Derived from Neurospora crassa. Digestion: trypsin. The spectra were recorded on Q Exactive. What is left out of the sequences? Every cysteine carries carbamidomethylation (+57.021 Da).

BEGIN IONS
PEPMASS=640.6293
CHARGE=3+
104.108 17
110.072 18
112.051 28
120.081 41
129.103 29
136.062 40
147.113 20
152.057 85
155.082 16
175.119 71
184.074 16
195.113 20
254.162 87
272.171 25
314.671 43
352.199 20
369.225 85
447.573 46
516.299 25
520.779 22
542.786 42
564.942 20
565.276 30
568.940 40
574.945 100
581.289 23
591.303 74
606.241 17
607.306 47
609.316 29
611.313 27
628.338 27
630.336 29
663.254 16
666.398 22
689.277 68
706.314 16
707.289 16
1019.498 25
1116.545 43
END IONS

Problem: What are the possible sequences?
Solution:
1. RPS(ph)NATPPSSSQNFPPR: 0.98

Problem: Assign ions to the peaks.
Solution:
175.12: y1+
272.17: y2+
369.23: y3+
516.30: y4+
630.34: y5+
1019.50: y9+
1116.55: y10+
607.31: y11++
254.16: b2+
606.24: b5+
707.29: b6+
352.20: y3-NH3+
609.32: b6-H3PO4+
689.28: b6-H2O+
195.11: int PP
120.08: imm F

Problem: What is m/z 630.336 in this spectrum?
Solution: You are looking at y5+ at m/z 630.336, which corresponds to the last 5 residues (NFPPR), charge 1+.

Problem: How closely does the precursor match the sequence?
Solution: The calculated m/z equals 640.6302; accordingly, the error equals -1.4 ppm.

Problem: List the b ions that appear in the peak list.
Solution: b2, b5 and b6.

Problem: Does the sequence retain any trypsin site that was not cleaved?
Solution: The peptide contains none.